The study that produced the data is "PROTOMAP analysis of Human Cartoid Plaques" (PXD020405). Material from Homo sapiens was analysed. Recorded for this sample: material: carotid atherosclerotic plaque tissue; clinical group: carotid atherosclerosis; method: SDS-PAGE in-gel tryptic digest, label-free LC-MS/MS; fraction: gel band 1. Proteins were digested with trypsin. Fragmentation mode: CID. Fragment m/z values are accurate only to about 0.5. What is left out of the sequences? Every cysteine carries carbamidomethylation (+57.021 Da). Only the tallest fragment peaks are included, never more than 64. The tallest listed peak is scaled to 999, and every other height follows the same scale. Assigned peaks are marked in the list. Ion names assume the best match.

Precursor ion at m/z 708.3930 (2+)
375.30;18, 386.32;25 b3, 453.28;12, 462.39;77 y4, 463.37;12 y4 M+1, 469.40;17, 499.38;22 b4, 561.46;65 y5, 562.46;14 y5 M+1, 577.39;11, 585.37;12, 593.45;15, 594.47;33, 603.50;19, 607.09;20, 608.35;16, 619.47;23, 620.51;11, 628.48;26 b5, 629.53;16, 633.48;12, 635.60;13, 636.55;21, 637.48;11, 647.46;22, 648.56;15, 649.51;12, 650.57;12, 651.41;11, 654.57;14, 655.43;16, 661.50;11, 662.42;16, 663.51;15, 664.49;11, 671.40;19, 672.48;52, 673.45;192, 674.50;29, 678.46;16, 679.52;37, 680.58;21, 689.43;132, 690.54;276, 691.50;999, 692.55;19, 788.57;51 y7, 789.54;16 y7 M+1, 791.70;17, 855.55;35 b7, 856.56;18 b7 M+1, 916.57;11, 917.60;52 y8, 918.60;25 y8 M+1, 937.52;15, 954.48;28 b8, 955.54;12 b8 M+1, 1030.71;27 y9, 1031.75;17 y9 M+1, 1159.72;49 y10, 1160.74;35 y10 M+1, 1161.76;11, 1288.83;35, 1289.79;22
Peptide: LE[Methyl]ELENLVSSLR
How sure: 35%